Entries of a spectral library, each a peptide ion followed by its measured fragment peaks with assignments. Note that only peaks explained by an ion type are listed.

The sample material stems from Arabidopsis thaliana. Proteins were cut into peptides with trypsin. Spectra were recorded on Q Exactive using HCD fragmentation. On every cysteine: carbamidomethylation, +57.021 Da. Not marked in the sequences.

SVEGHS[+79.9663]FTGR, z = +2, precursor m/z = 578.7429
• (529.754,100.0%) "precursor-H3PO4++"
• (159.113,79.6%) "a2"
• (187.108,37.1%) "b2"
• (872.402,35.3%) "y8-H3PO4"
• (476.687,32.1%) "y8-H2O++"
• (743.358,26.1%) "y7-H3PO4"
• (569.735,25.6%) "precursor-H2O++"
• (421.171,25.1%) "y7++"
• (485.692,24.7%) "y8++"
• (549.279,20.6%) "y5-H3PO4"
• (436.704,17.3%) "y8-H3PO4++"
• (392.660,14.1%) "y6++"
• (480.256,13.1%) "y4"
• (647.254,12.8%) "y5"
• (841.333,12.8%) "y7"
• (175.119,12.7%) "y1"
• (343.672,12.3%) "y6-H3PO4++"
• (232.141,9.6%) "y2"
• (686.339,9.4%) "y6-H3PO4"
• (535.227,9.0%) "y9++"
• (970.370,8.8%) "y8"
• (333.188,7.8%) "y3"
• (372.183,7.8%) "y7-H3PO4++"
Probability correct: 99%

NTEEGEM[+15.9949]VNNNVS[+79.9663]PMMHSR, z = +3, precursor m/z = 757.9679
• (216.098,100.0%) "b2"
• (188.103,71.8%) "a2"
• (752.290,40.9%) "precursor-NH3+++"
• (899.857,34.7%) "y15++"
• (1028.900,33.0%) "y17++"
• (399.210,30.2%) "y3"
• (964.377,26.8%) "y16++"
• (379.676,25.9%) "y6++"
• (850.869,25.9%) "y15-H3PO4++"
• (827.366,25.8%) "y7-H3PO4"
• (925.343,25.6%) "y7"
• (751.961,25.4%) "precursor-H2O+++"
• (262.151,24.2%) "y2"
• (915.391,23.8%) "y16-H3PO4++"
• (198.087,21.7%) "b2-H2O"
• (979.911,21.6%) "y17-H3PO4++"
• (327.130,21.1%) "b3-H2O"
• (530.250,19.7%) "y4"
• (345.141,17.6%) "b3"
• (1019.897,16.2%) "y17-H2O++"
• (231.098,15.9%) "internal TE"
• (414.185,15.0%) "y7-H3PO4++"
• (683.773,15.0%) "y11++"
• (955.373,14.8%) "y16-H2O++"
• (175.119,14.5%) "y1"
• (474.183,14.4%) "b4"
• (199.071,14.1%) "b2-NH3"
• (733.308,12.3%) "y12++"
Probability correct: 99%

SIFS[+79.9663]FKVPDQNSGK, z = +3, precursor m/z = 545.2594
• (173.128,100.0%) "a2"
• (668.338,85.5%) "y12-H3PO4++"
• (745.348,51.9%) "y7"
• (201.123,21.0%) "b2"
• (373.178,13.7%) "y7++"
• (478.887,10.3%) "y12+++ M+1"
• (844.418,10.3%) "y8"
• (478.555,9.6%) "y12+++"
• (717.322,9.5%) "y12++"
• (594.804,6.6%) "y11-H3PO4++"
• (533.269,6.0%) "y5"
• (486.759,3.5%) "y9++"
• (560.293,3.4%) "y10++"
• (516.245,2.8%) "y5-NH3"
• (643.796,2.8%) "y11++"
• (564.279,2.7%) "b5-H3PO4"
• (692.375,2.5%) "b6-H3PO4"
• (791.448,2.4%) "b7-H3PO4"
• (213.088,2.3%) "internal PD"
• (648.295,2.2%) "y6"
• (972.513,2.2%) "y9"
Probability correct: 99%

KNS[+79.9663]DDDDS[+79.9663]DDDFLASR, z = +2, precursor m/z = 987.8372
• (938.847,100.0%) "precursor-H3PO4++"
• (593.342,11.3%) "y5"
• (979.324,11.3%) "precursor-NH3++"
• (243.145,9.9%) "b2"
• (333.189,8.5%) "y3"
• (978.829,8.5%) "precursor-H2O++"
• (708.368,7.2%) "y6"
• (262.151,6.5%) "y2"
• (1122.468,5.6%) "y10-H3PO4"
• (175.119,5.6%) "y1"
• (446.271,4.8%) "y4"
• (823.399,4.3%) "y7"
Probability correct: 99%

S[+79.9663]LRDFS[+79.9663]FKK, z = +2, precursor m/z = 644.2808
• (595.292,100.0%) "precursor-H3PO4++"
• (147.113,10.0%) "y1"
• (511.793,6.2%) "y8-H3PO4++"
• (915.377,3.2%) "b7-H3PO4"
• (560.780,3.1%) "y8++"
• (1043.469,2.8%) "b8-H3PO4"
• (275.208,2.2%) "y2"
• (638.366,1.6%) "y5-H3PO4"
• (522.240,1.5%) "b8-H3PO4++"
Probability correct: 99%